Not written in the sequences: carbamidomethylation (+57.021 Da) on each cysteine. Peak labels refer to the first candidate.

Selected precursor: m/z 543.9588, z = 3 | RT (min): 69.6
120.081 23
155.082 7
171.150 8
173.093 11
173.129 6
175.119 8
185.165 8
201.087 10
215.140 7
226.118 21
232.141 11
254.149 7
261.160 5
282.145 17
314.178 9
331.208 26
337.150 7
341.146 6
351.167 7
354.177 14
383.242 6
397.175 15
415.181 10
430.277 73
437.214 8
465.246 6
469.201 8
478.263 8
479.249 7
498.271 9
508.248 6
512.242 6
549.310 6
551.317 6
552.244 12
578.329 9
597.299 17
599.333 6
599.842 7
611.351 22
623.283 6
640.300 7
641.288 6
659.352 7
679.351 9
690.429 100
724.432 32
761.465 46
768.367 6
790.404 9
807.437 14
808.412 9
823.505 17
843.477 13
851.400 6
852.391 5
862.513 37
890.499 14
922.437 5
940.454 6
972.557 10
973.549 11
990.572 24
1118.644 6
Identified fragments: 690.429 is y6+, 430.277 is y4+, 761.465 is y7+, 862.513 is y8+, 331.208 is y3+, 990.572 is y9+, 120.081 is F immonium, 226.118 is internal PQ, 282.145 is b3-H2O+, 397.175 is b4-H2O+, 354.177 is internal PQQ, 232.141 is y2+, 173.093 is a2+, 973.549 is y9-NH3+, 201.087 is b2+, 972.557 is y9-H2O+, 415.181 is b4+, 314.178 is y3-NH3+, 175.119 is y1+, 469.201 is internal DPQQ, 640.300 is b6+, 851.400 is b8-H2O+, 512.242 is b5+, 599.333 is y11-H2O++, 341.146 is internal DPQ, 1118.644 is y10+, 922.437 is b9-H2O+, 261.160 is internal FI
Best candidate: EAVDPQQTAFIVVGR
Confidence: 99%
Monoisotopic mass: 1628.8522 Da
Precursor error: +1.4 ppm
Protein match: Phosphoacetylglucosamine mutase (Pgm3, A6I1U8)
Taxon: Rattus norvegicus
Measured neutral mass: 1628.855 Da

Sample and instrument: In terms of species, the sample is from Rattus norvegicus. Proteolysis was carried out with trypsin. Instrument: Orbitrap Exploris 480, HCD.